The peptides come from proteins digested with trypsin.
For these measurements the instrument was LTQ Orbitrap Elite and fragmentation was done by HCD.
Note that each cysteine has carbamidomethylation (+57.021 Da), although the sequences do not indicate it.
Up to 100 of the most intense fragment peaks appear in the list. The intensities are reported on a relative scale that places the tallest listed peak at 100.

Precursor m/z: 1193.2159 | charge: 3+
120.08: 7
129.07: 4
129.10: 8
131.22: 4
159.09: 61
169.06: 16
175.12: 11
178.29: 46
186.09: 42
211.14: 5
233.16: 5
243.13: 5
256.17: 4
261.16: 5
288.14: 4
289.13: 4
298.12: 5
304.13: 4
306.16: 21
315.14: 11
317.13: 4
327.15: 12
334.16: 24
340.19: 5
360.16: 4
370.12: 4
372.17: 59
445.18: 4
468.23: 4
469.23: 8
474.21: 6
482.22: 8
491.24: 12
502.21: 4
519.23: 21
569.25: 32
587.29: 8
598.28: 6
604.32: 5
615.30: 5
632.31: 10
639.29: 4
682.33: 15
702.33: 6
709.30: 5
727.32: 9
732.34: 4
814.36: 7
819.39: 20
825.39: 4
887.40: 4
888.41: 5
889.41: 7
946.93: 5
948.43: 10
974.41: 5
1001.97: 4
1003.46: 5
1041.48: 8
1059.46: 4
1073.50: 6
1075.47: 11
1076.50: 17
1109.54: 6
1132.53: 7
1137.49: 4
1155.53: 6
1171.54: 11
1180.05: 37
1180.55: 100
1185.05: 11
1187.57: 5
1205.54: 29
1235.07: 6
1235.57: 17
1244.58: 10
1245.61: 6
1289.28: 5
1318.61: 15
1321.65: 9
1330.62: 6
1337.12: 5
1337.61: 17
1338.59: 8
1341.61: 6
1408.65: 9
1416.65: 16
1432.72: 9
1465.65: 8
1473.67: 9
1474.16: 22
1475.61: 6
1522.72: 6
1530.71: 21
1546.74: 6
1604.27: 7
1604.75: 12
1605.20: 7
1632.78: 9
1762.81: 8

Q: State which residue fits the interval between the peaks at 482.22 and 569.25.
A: Gap of 87.03 observed, consistent with residue mass 87.03 for serine (S).

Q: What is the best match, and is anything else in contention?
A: GQWFIDGTWQPLEEEESNLIEQEHLSCFR
Confidence: confident

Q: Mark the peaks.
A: y1 at 175.12 | y3 at 482.22 | y4 at 569.25 | y5 at 682.33 | y6 at 819.39 | y7 at 948.43 | y8 at 1076.50 | y9 at 1205.54 | y10 at 1318.61 | y13 at 1632.78 | y19²⁺ at 1180.05 | y21²⁺ at 1337.12 | y24²⁺ at 1473.67 | b2 at 186.09 | b3 at 372.17 | b4 at 519.23 | b5 at 632.31 | y8-NH3 at 1059.46 | y19-NH3²⁺ at 1171.54 | y20-H2O²⁺ at 1235.07 | y20-NH3²⁺ at 1235.57 | b2-NH3 at 169.06 | b4-NH3 at 502.21 | b5-NH3 at 615.30 | b8-H2O at 887.40 | a4 at 491.24 | internal-PL at 211.14 | internal-FI-CO at 233.16 | internal-LE at 243.13 | internal-FI at 261.16 | internal-TW at 288.14 | internal-WF-CO at 306.16 | internal-QW at 315.14 | internal-WF at 334.16 | internal-PLE at 340.19 | internal-PLEE at 469.23 | internal-PLEEEE at 727.32 | immonium F at 120.08 | immonium W at 159.09 | y19²⁺ 13C at 1180.55 | y21²⁺ 13C at 1337.61 | y24²⁺ 13C at 1474.16

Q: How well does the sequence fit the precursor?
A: m/z calculated: 1193.2158. Resulting error: +0.1 ppm.

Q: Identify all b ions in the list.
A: b2, b3, b4 and b5.

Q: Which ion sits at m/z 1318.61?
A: For m/z 1318.61, the assignment is y10: the last 10 residues (IEQEHLSCFR), charge 1+.

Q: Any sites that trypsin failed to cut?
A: Missed cleavages: none.